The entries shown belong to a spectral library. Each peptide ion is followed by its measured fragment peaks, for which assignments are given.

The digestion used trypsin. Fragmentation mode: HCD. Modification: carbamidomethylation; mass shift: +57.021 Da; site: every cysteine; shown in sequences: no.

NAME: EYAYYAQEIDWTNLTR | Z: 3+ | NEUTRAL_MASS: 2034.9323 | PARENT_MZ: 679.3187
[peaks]
147.11 (12)
155.08 (6)
159.09 (23) <W immonium>
169.13 (4)
175.12 (13) <y1>
183.08 (4)
183.15 (6)
187.14 (5)
197.13 (20)
200.10 (11)
201.12 (16)
211.14 (4)
215.14 (27)
225.12 (13)
228.13 (5)
229.12 (6)
233.13 (5)
234.14 (4)
235.11 (10)
243.13 (4)
244.17 (6)
247.11 (4)
258.11 (11)
258.14 (5)
261.16 (4)
265.12 (15) <a2>
276.10 (4)
276.17 (5) <y2>
281.07 (4)
293.11 (4) <b2>
299.14 (10)
305.18 (15)
329.18 (4) <internal-TNL>
338.09 (27)
339.17 (11)
346.14 (6) <b3-H2O>
357.18 (5)
364.15 (6) <b3>
369.21 (6)
376.18 (4)
386.73 (14)
398.17 (5)
404.25 (6)
409.17 (4)
413.18 (5)
426.20 (5)
437.16 (19)
461.70 (5)
475.29 (11)
481.21 (4)
495.26 (5)
503.29 (22) <y4>
509.20 (18) <b4-H2O>
513.25 (17)
527.21 (10) <b4>
562.32 (32)
604.34 (43) <y5>
610.25 (11)
612.34 (5)
613.33 (17)
628.27 (24)
629.25 (4)
631.27 (4)
646.28 (15)
662.27 (5)
675.40 (5)
726.29 (5)
741.34 (11)
759.36 (13)
760.34 (5)
772.46 (23)
775.33 (21)
776.35 (12)
778.34 (4)
790.42 (53) <y6>
806.43 (5)
829.48 (32)
838.41 (10)
855.38 (5)
856.38 (11)
873.40 (17)
888.43 (11) <y7-NH3>
896.53 (12)
904.41 (6)
905.45 (73) <y7>
909.45 (21)
916.51 (100)
922.40 (47)
946.50 (11)
985.43 (5)
1002.46 (13)
1003.45 (13)
1015.57 (17)
1018.52 (14) <y8>
1020.47 (15)
1042.53 (4)
1069.57 (4)
1078.49 (4)
1147.58 (16) <y9>
1258.63 (5)
END
Probability correct: 99%

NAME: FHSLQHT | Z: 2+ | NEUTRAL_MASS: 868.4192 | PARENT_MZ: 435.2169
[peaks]
142.09 (1)
143.12 (1)
147.11 (6)
156.08 (8)
157.06 (2)
157.10 (1)
157.13 (1)
166.06 (26)
173.13 (3) <internal-SL-CO>
175.07 (1)
175.12 (2)
185.09 (1)
187.11 (3)
197.10 (1) <internal-HS-CO>
198.09 (1)
201.12 (3) <internal-SL>
210.95 (3)
212.12 (28)
220.12 (1)
221.10 (6)
224.12 (2)
225.10 (10) <internal-HS>
239.11 (36) <y2-H2O>
248.11 (3)
249.10 (8)
257.12 (25) <y2>
257.14 (22) <a2>
266.12 (3) <internal-QH>
268.11 (38)
285.11 (2)
285.13 (100) <b2>
288.16 (1)
290.16 (2)
302.15 (9)
311.16 (10)
311.66 (2)
320.17 (2) <internal-HSL-H2O>
321.17 (2)
329.18 (3) <internal-SLQ>
338.18 (3) <internal-HSL>
343.67 (10)
349.17 (2)
350.15 (8)
352.68 (33) <y6-H2O^2>
354.16 (3) <b3-H2O>
361.68 (36) <y6^2>
367.17 (16) <y3-H2O>
368.15 (12) <y3-NH3>
372.17 (9) <b3>
375.69 (6) <b6^2>
379.21 (2) <internal-LQH>
384.69 (3)
385.18 (6) <y3>
388.17 (2)
396.68 (2)
402.69 (3)
403.18 (2)
408.69 (6)
417.21 (3)
417.70 (6)
421.22 (3)
426.21 (3) <parent-H2O^2>
432.22 (2)
438.25 (13)
448.23 (3)
449.22 (2)
466.24 (27) <internal-HSLQ>
476.23 (2)
484.25 (3)
485.25 (3) <b4>
494.24 (2)
498.27 (3) <y4>
502.27 (6)
508.25 (2)
547.25 (3)
549.28 (2)
550.27 (2)
567.29 (24) <y5-H2O>
578.27 (2)
585.30 (42) <y5>
595.30 (7) <b5-H2O>
613.31 (13) <b5>
704.35 (2) <y6-H2O>
722.36 (3) <y6>
804.39 (2)
875.43 (3)
END
Probability correct: 99%

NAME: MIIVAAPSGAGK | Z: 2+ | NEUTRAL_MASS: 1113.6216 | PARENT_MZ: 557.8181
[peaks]
143.12 (1) <internal-VA-CO>
144.98 (1)
147.11 (9) <y1>
147.12 (1)
157.13 (2)
171.11 (2) <internal-VA>
172.12 (18)
175.12 (9)
183.11 (2)
183.15 (2)
185.13 (2)
185.16 (23) <internal-IV-CO>
187.11 (2) <y2-NH3>
193.10 (3)
199.11 (1)
199.18 (3)
201.09 (2)
201.12 (2)
204.13 (4) <y2>
213.16 (13) <internal-IV>
217.12 (3)
217.14 (100) <a2>
221.09 (3)
227.10 (2)
242.11 (3) <internal-PSG>
245.13 (57) <b2>
247.11 (3)
249.16 (2)
257.16 (3) <y3-H2O>
258.15 (4) <y3-NH3>
262.08 (2)
265.12 (4)
271.34 (1)
275.17 (3) <y3>
284.20 (4) <internal-IVA>
313.15 (10) <internal-APSG>
313.18 (2)
327.78 (2)
332.19 (11) <y4>
353.14 (4)
355.13 (2)
355.16 (2)
355.24 (2) <internal-IVAA>
356.13 (3)
358.22 (18) <b3>
361.20 (2)
372.15 (3)
373.68 (2)
384.19 (3)
387.20 (2)
388.18 (2)
407.81 (2)
419.23 (3) <y5>
455.23 (3)
459.29 (3)
498.26 (7) <y6-H2O>
516.28 (73) <y6>
549.77 (2)
569.30 (3) <y7-H2O>
587.31 (31) <y7>
588.31 (8)
658.35 (59) <y8>
660.35 (2)
681.33 (11)
731.85 (32)
736.84 (3)
757.42 (40) <y9>
763.17 (2)
788.39 (3)
870.50 (30) <y10>
966.42 (7)
1029.27 (2)
1094.51 (15)
END
Probability correct: 99%

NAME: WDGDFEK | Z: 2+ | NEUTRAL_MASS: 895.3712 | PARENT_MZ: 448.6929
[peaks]
142.06 (5)
143.12 (1)
144.08 (4)
147.11 (25) <y1>
159.09 (70) <W immonium>
159.11 (1)
160.08 (7)
170.06 (100)
170.07 (2)
173.06 (3) <internal-DG>
185.07 (1)
187.09 (2)
202.09 (6)
214.10 (1)
215.08 (2)
216.10 (1)
235.11 (4) <internal-DF-CO>
240.13 (8)
249.12 (4) <internal-FE-CO>
257.09 (5)
258.14 (17) <y2-H2O>
263.10 (1) <internal-DF>
265.08 (1)
276.16 (17) <y2>
277.12 (9) <internal-FE>
285.09 (20)
288.08 (20) <internal-DGD>
296.10 (2)
314.11 (1)
320.12 (5) <internal-GDF>
324.10 (3)
342.11 (10)
360.03 (1)
361.03 (3)
362.03 (5)
363.02 (1)
372.10 (4)
387.20 (3)
389.15 (1)
392.14 (1) <internal-DFE>
407.16 (6)
423.22 (22) <y3>
429.14 (5)
435.15 (6) <internal-DGDF>
439.13 (1)
440.18 (15) <parent-NH3^2>
457.14 (17)
459.15 (1)
516.25 (1)
538.25 (8) <y4>
564.20 (5)
576.22 (1)
577.27 (2)
595.27 (31) <y5>
604.20 (2)
692.29 (6) <y6-H2O>
710.30 (55) <y6>
710.42 (1)
750.30 (2)
865.10 (1)
END
Probability correct: 99%

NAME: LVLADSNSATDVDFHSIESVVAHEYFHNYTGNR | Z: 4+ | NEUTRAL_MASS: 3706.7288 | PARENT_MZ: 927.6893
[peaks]
175.12 (14) <y1>
185.13 (12)
185.16 (86) <a2>
187.14 (24)
191.12 (14)
213.16 (85) <b2>
219.11 (22)
227.10 (14)
300.16 (15) <internal-LAD>
326.25 (17) <b3>
330.17 (16) <internal-SIE>
342.13 (14)
347.17 (100)
432.26 (14)
460.26 (16)
470.19 (17)
503.30 (10)
520.25 (15)
530.30 (10)
537.80 (19)
602.36 (18)
661.35 (23)
680.28 (34)
681.29 (11)
719.31 (10) <y11^2>
724.34 (22) <y6>
749.44 (31)
754.84 (11) <y12^2>
760.41 (51)
804.38 (11) <y13^2>
815.92 (59)
820.41 (21)
820.91 (26)
821.43 (10)
828.91 (10)
848.51 (20)
849.50 (10)
859.48 (61)
861.40 (12) <y7>
874.75 (11)
946.78 (17)
961.94 (14) <y16^2>
970.45 (22)
977.53 (11)
999.47 (39)
999.79 (19)
1000.13 (11)
1005.47 (14)
1008.46 (24) <y8>
1009.48 (13) <y17-H2O^2>
1037.48 (11)
1055.53 (20)
1062.01 (18) <y18^2>
1062.51 (26) <y18^2 isotope>
1066.15 (9) <y28^3>
1074.60 (69)
1089.55 (17)
1099.15 (11)
1104.49 (11) <y29^3>
1104.82 (33) <y29^3 isotope>
1105.55 (27)
1117.53 (9)
1122.52 (16)
1124.55 (13)
1125.54 (11)
1126.54 (18)
1128.18 (13) <y30^3>
1130.54 (18) <y19^2>
1131.03 (20)
1133.51 (15)
1152.57 (15)
1155.53 (15)
1161.07 (76)
1165.61 (10)
1165.91 (15)
1166.55 (11)
1171.51 (24) <y9>
1172.53 (16)
1188.64 (30)
1204.06 (11) <y20^2>
1204.57 (19) <b23^2>
1218.11 (11)
1240.60 (11)
1247.56 (24)
1261.60 (22) <y21^2>
1262.08 (30)
1300.59 (22) <y10>
1311.12 (11) <y22^2>
1311.61 (29) <y22^2 isotope>
1317.69 (19)
1368.62 (13) <y23^2>
1419.13 (10) <y24^2>
1419.66 (27)
1437.64 (16) <y11>
1454.67 (10) <y25^2>
1508.68 (19) <y12>
1608.72 (10)
1641.86 (38)
1707.81 (12)
1801.89 (14)
END
Probability correct: 99%